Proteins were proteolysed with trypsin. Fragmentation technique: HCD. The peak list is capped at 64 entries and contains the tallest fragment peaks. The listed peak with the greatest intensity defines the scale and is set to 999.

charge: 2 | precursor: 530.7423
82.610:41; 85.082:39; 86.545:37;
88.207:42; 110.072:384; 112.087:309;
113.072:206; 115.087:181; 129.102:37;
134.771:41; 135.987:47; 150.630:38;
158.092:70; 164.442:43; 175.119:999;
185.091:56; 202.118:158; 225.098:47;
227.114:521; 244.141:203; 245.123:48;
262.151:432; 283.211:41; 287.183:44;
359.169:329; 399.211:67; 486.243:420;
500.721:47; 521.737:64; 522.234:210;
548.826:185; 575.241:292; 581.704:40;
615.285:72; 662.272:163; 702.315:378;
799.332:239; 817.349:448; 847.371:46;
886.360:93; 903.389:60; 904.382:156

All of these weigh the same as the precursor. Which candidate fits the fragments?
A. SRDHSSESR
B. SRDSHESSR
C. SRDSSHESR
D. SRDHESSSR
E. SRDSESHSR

Option E: SRDSESHSR.

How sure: firm, 99%
Fragment matches: H immonium (110.072), R-17 immonium (112.087), y1-17 (158.092), y1 (175.119), internal SH (225.098), b2-17 (227.114), b2 (244.141), y2-17 (245.123), y2 (262.151), b3 (359.169), y3 (399.211), y4 (486.243), prec-18^2 (521.737), prec-17^2 (522.234), b5 (575.241), y5 (615.285), b6 (662.272), y6 (702.315), b7 (799.332), y7 (817.349), b8 (886.360)